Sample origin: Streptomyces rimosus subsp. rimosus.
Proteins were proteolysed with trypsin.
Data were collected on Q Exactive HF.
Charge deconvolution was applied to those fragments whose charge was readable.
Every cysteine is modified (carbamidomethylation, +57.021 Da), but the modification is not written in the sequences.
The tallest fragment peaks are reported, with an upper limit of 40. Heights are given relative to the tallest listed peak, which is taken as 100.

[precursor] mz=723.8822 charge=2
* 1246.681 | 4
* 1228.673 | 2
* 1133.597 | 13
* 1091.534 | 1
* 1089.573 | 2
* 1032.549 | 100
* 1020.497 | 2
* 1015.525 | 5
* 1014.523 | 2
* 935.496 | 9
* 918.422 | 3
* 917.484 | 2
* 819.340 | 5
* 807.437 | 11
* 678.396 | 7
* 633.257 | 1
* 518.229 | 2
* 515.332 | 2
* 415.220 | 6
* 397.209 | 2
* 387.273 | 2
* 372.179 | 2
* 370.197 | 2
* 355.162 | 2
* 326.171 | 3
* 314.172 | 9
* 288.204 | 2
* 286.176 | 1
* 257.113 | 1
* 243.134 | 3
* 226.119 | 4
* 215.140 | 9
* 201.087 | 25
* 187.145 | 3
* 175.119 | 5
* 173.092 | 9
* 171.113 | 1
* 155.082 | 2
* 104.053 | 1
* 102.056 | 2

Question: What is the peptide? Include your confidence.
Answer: AELTPQEYQVLR - near certain

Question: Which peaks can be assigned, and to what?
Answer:
102.056 imm(E)
173.092 a2
175.119 y1
187.145 int(LT-CO)
201.087 b2
215.140 int(LT)
226.119 int(PQ)
243.134 int(EL)
286.176 a3
288.204 y2
314.172 b3
355.162 int(PQE)
387.273 y3
397.209 b4-H2O
415.220 b4
515.332 y4
518.229 int(PQEY)
678.396 y5
807.437 y6
917.484 y7-H2O
935.496 y7
1015.525 y8-NH3
1032.549 y8
1133.597 y9
1228.673 y10-H2O
1246.681 y10

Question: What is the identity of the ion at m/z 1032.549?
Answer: The peak at m/z 1032.549 is y8: the last 8 residues (PQEYQVLR), charge 1+.

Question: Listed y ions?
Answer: y1, y2, y3, y4, y5, y6, y7, y8, y9 and y10.